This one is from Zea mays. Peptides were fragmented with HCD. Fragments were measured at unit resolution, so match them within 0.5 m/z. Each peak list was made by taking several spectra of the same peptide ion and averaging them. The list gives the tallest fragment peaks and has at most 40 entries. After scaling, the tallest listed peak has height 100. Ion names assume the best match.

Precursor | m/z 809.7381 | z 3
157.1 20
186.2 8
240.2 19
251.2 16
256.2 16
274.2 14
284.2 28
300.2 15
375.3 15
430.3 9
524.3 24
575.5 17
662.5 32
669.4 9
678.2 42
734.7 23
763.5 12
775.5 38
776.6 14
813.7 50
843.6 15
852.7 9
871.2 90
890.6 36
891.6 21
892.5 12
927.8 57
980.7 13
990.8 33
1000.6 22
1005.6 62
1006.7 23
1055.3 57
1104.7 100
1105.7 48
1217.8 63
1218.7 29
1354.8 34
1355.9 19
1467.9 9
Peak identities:
m/z 274.2: a3+
m/z 284.2: b3-H2O+
m/z 375.3: y3+
m/z 430.3: b4+
m/z 575.5: y5+
m/z 662.5: y6+
m/z 678.2: y12++
m/z 734.7: y13++
m/z 775.5: y7+
m/z 776.6: y7+ isotope
m/z 813.7: y15++
m/z 871.2: y16++
m/z 890.6: y8+
m/z 891.6: y8+ isotope
m/z 927.8: y17++
m/z 990.8: y19-H2O++
m/z 1005.6: y9+
m/z 1006.7: y9+ isotope
m/z 1104.7: y10+
m/z 1105.7: y10+ isotope
m/z 1217.8: y11+
m/z 1218.7: y11+ isotope
m/z 1354.8: y12+
m/z 1355.9: y12+ isotope
m/z 1467.9: y13+
Candidates:
#1 DGEQGSLN[+0.9840]GTLHIVDDLSSLSIR: 99%
Mods: deamidation on N8
Chemical formula: C101H167N29O40
Monoisotopic mass: 2426.1925 Da
Explained intensity: 77%
Backbone bonds with an ion: 14 of 22